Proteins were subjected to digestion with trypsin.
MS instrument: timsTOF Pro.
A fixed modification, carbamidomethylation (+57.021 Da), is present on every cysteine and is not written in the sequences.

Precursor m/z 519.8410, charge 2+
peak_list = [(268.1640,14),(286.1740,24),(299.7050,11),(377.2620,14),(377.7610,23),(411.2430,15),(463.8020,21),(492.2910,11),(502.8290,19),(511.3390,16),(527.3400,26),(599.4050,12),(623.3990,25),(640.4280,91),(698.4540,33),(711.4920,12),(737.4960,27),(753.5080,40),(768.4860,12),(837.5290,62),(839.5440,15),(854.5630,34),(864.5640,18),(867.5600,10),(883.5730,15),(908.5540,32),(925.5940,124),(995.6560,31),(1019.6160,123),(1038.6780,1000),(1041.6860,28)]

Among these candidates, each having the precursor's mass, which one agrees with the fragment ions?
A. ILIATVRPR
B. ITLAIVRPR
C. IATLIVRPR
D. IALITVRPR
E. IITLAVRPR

Answer C: IATLIVRPR. Matched b and y fragment ions: 3 for A, 4 for B, 8 for C, 4 for D and 3 for E.

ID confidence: firm
Peak identities:
268.16  b3-H2O
286.17  b3
377.26  y6 2+
411.24  y3-NH3
511.34  precursor-NH3 2+
527.34  y4
623.40  y5-NH3
640.43  y5
753.51  y6
837.53  y7-NH3
854.56  y7
864.56  b8
908.55  y8-NH3
925.59  y8
1038.68  precursor